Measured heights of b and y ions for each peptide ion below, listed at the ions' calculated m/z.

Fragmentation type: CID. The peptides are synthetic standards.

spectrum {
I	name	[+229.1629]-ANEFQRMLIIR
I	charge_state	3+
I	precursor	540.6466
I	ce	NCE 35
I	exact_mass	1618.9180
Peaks
1. m/z 175.119; h 150; label y1
2. m/z 201.147; h 10; label y3++
3. m/z 257.689; h 30; label y4++
4. m/z 288.203; h 50; label y2
5. m/z 301.207; h 80; label b1
6. m/z 323.209; h 20; label y5++
7. m/z 401.287; h 110; label y3
8. m/z 415.250; h 140; label b2
9. m/z 465.289; h 50; label y7++
10. m/z 488.264; h 240; label b6++
11. m/z 514.371; h 210; label y4
12. m/z 544.293; h 90; label b3
13. m/z 553.784; h 100; label b7++
14. m/z 603.345; h 110; label y9++
15. m/z 610.326; h 410; label b8++
16. m/z 645.412; h 230; label y5
17. m/z 660.366; h 90; label y10++
18. m/z 666.868; h 999; label b9++
19. m/z 691.361; h 100; label b4
20. m/z 723.410; h 619; label b10++
21. m/z 819.420; h 60; label b5
}

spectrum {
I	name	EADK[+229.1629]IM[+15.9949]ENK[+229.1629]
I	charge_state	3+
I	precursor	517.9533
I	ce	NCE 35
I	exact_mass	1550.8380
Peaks
1. m/z 245.663; h 29; label y2++
2. m/z 310.184; h 29; label y3++
3. m/z 316.114; h 29; label b3
4. m/z 337.190; h 29; label b4++
5. m/z 376.276; h 328; label y1
6. m/z 383.702; h 585; label y4++
7. m/z 393.732; h 128; label b5++
8. m/z 440.244; h 185; label y5++
9. m/z 467.249; h 185; label b6++
10. m/z 490.319; h 999; label y2
11. m/z 531.771; h 71; label b7++
12. m/z 588.792; h 43; label b8++
13. m/z 618.873; h 200; label y6++
14. m/z 619.361; h 742; label y3
15. m/z 673.372; h 128; label b4
16. m/z 676.386; h 57; label y7++
17. m/z 766.397; h 328; label y4
18. m/z 786.456; h 143; label b5
19. m/z 879.481; h 43; label y5
}

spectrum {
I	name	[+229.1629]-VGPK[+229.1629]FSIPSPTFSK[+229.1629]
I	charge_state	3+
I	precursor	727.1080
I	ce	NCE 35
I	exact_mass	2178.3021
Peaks
1. m/z 329.239; h 40; label b1
2. m/z 376.276; h 30; label y1
3. m/z 386.260; h 20; label b2
4. m/z 404.742; h 120; label y5++
5. m/z 420.789; h 30; label b4++
6. m/z 448.258; h 10; label y6++
7. m/z 463.308; h 90; label y2
8. m/z 494.323; h 40; label b5++
9. m/z 496.784; h 90; label y7++
10. m/z 537.839; h 430; label b6++
11. m/z 553.326; h 20; label y8++
12. m/z 594.381; h 999; label b7++
13. m/z 610.376; h 70; label y3
14. m/z 642.908; h 20; label b8++
15. m/z 686.424; h 260; label b9++
16. m/z 711.424; h 50; label y4
17. m/z 785.474; h 20; label b11++
18. m/z 808.477; h 190; label y5
19. m/z 859.008; h 40; label b12++
20. m/z 895.509; h 60; label y6
21. m/z 897.532; h 30; label y12++
22. m/z 902.524; h 30; label b13++
23. m/z 926.043; h 230; label y13++
24. m/z 992.561; h 559; label y7
25. m/z 1074.671; h 20; label b6
26. m/z 1105.646; h 20; label y8
27. m/z 1187.755; h 150; label b7
28. m/z 1192.677; h 20; label y9
29. m/z 1371.840; h 10; label b9
}

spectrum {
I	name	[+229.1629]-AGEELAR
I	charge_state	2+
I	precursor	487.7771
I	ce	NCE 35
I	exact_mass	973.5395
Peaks
1. m/z 175.119; h 360; label y1
2. m/z 246.156; h 40; label y2
3. m/z 301.207; h 130; label b1
4. m/z 309.166; h 10; label y5++
5. m/z 337.677; h 10; label y6++
6. m/z 358.229; h 160; label b2
7. m/z 359.240; h 599; label y3
8. m/z 616.314; h 999; label b4
9. m/z 617.325; h 310; label y5
10. m/z 674.347; h 220; label y6
11. m/z 729.398; h 629; label b5
12. m/z 800.435; h 689; label b6
}

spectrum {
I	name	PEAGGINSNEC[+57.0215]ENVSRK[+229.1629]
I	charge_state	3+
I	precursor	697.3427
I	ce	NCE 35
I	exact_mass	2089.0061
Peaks
1. m/z 227.103; h 60; label b2
2. m/z 298.140; h 50; label b3
3. m/z 355.161; h 20; label b4
4. m/z 376.276; h 40; label y1
5. m/z 412.183; h 20; label b5
6. m/z 416.764; h 40; label y5++
7. m/z 481.285; h 10; label y6++
8. m/z 525.267; h 60; label b6
9. m/z 561.300; h 120; label y7++
10. m/z 619.409; h 20; label y3
11. m/z 625.822; h 50; label y8++
12. m/z 639.310; h 80; label b7
13. m/z 682.843; h 150; label y9++
14. m/z 718.477; h 20; label y4
15. m/z 726.342; h 270; label b8
16. m/z 783.381; h 719; label y11++
17. m/z 832.520; h 30; label y5
18. m/z 840.385; h 160; label b9
19. m/z 868.433; h 180; label y13++
20. m/z 896.944; h 440; label y14++
21. m/z 932.463; h 999; label y15++
22. m/z 996.984; h 120; label y16++
}

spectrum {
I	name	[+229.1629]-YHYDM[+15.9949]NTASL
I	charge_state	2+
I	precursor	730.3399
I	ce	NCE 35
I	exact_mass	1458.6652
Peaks
1. m/z 393.234; h 33; label b1
2. m/z 478.213; h 83; label b5++
3. m/z 530.292; h 133; label b2
4. m/z 535.234; h 300; label b6++
5. m/z 585.758; h 516; label b7++
6. m/z 621.277; h 932; label b8++
7. m/z 652.297; h 67; label y6
8. m/z 664.793; h 999; label b9++
9. m/z 693.356; h 133; label b3
10. m/z 767.324; h 17; label y7
11. m/z 808.383; h 166; label b4
12. m/z 930.387; h 33; label y8
13. m/z 955.418; h 83; label b5
14. m/z 1067.446; h 17; label y9
15. m/z 1069.461; h 50; label b6
16. m/z 1170.509; h 33; label b7
17. m/z 1241.546; h 17; label b8
}

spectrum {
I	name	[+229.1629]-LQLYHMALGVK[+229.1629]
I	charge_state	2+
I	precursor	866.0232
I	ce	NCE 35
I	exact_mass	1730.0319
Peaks
1. m/z 343.254; h 210; label b1
2. m/z 358.747; h 30; label y5++
3. m/z 376.276; h 629; label y1
4. m/z 442.763; h 60; label b5++
5. m/z 471.313; h 629; label b2
6. m/z 475.344; h 150; label y2
7. m/z 492.797; h 20; label y7++
8. m/z 508.283; h 70; label b6++
9. m/z 532.366; h 679; label y3
10. m/z 543.802; h 80; label b7++
11. m/z 574.328; h 20; label y8++
12. m/z 584.397; h 589; label b3
13. m/z 600.344; h 40; label b8++
14. m/z 628.855; h 50; label b9++
15. m/z 645.450; h 509; label y4
16. m/z 678.389; h 70; label b10++
17. m/z 694.900; h 30; label y10++
18. m/z 716.487; h 909; label y5
19. m/z 747.460; h 939; label b4
20. m/z 847.527; h 679; label y6
21. m/z 884.519; h 549; label b5
22. m/z 984.586; h 999; label y7
23. m/z 1015.560; h 609; label b6
24. m/z 1086.597; h 490; label b7
25. m/z 1147.650; h 639; label y8
26. m/z 1199.681; h 490; label b8
27. m/z 1256.702; h 240; label b9
28. m/z 1260.734; h 310; label y9
29. m/z 1355.771; h 370; label b10
30. m/z 1388.792; h 170; label y10
}

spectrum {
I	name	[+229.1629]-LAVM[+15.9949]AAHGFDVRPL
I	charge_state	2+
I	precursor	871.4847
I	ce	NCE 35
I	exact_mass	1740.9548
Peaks
1. m/z 343.254; h 70; label b1
2. m/z 385.256; h 30; label y3
3. m/z 414.291; h 110; label b2
4. m/z 484.324; h 999; label y4
5. m/z 513.360; h 150; label b3
6. m/z 599.351; h 50; label y5
7. m/z 629.826; h 30; label b10++
8. m/z 660.395; h 70; label b4
9. m/z 679.360; h 20; label b11++
10. m/z 700.361; h 60; label y13++
11. m/z 731.432; h 50; label b5
12. m/z 746.420; h 80; label y6
13. m/z 757.411; h 400; label b12++
14. m/z 802.469; h 110; label b6
15. m/z 803.441; h 190; label y7
16. m/z 805.937; h 130; label b13++
17. m/z 939.528; h 110; label b7
18. m/z 940.500; h 200; label y8
19. m/z 996.550; h 20; label b8
20. m/z 1011.537; h 80; label y9
21. m/z 1082.574; h 90; label y10
22. m/z 1143.618; h 40; label b9
23. m/z 1229.609; h 70; label y11
24. m/z 1258.645; h 739; label b10
25. m/z 1328.678; h 40; label y12
26. m/z 1357.714; h 40; label b11
27. m/z 1399.715; h 60; label y13
}

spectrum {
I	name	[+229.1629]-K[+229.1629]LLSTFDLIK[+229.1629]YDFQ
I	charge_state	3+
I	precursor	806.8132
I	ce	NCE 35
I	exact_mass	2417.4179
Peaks
1. m/z 294.145; h 20; label y2
2. m/z 350.760; h 20; label b2++
3. m/z 407.302; h 50; label b3++
4. m/z 450.818; h 40; label b4++
5. m/z 501.342; h 40; label b5++
6. m/z 572.235; h 20; label y4
7. m/z 574.876; h 40; label b6++
8. m/z 587.428; h 30; label b1
9. m/z 632.389; h 450; label b7++
10. m/z 635.848; h 10; label y8++
11. m/z 688.931; h 210; label b8++
12. m/z 700.512; h 30; label b2
13. m/z 709.382; h 999; label y9++
14. m/z 745.473; h 120; label b9++
15. m/z 759.906; h 20; label y10++
16. m/z 813.596; h 10; label b3
17. m/z 900.628; h 30; label b4
18. m/z 924.102; h 120; label b10++
19. m/z 929.493; h 120; label y5
20. m/z 1001.676; h 20; label b5
21. m/z 1005.634; h 30; label b11++
22. m/z 1042.577; h 60; label y6
23. m/z 1063.147; h 130; label b12++
24. m/z 1136.682; h 90; label b13++
25. m/z 1155.661; h 80; label y7
26. m/z 1263.771; h 20; label b7
27. m/z 1270.688; h 30; label y8
28. m/z 1417.756; h 20; label y9
}

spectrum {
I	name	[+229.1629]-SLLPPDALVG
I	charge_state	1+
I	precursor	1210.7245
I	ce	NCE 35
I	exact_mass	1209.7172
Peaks
1. m/z 430.286; h 250; label b2
2. m/z 543.370; h 919; label b3
3. m/z 571.309; h 10; label y6
4. m/z 640.423; h 50; label b4
5. m/z 668.361; h 899; label y7
6. m/z 781.445; h 60; label y8
7. m/z 852.503; h 999; label b6
8. m/z 894.529; h 10; label y9
9. m/z 923.540; h 240; label b7
10. m/z 1036.624; h 450; label b8
11. m/z 1135.692; h 649; label b9
}

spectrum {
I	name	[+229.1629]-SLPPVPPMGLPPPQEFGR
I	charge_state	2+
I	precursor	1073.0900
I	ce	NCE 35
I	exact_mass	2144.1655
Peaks
1. m/z 317.202; h 80; label b1
2. m/z 379.209; h 20; label y3
3. m/z 430.286; h 320; label b2
4. m/z 527.339; h 50; label b3
5. m/z 624.392; h 20; label b4
6. m/z 711.864; h 240; label y13++
7. m/z 723.460; h 470; label b5
8. m/z 733.363; h 40; label y6
9. m/z 761.398; h 40; label y14++
10. m/z 820.513; h 10; label b6
11. m/z 830.416; h 70; label y7
12. m/z 858.451; h 969; label y16++
13. m/z 914.993; h 30; label y17++
14. m/z 917.566; h 20; label b7
15. m/z 927.468; h 679; label y8
16. m/z 1040.552; h 440; label y9
17. m/z 1048.606; h 30; label b8
18. m/z 1097.574; h 50; label y10
19. m/z 1105.628; h 40; label b9
20. m/z 1218.712; h 270; label b10
21. m/z 1228.614; h 30; label y11
22. m/z 1315.765; h 20; label b11
23. m/z 1325.667; h 70; label y12
24. m/z 1422.720; h 999; label y13
25. m/z 1521.788; h 20; label y14
26. m/z 1618.841; h 100; label y15
27. m/z 1715.894; h 440; label y16
28. m/z 1828.978; h 20; label y17
}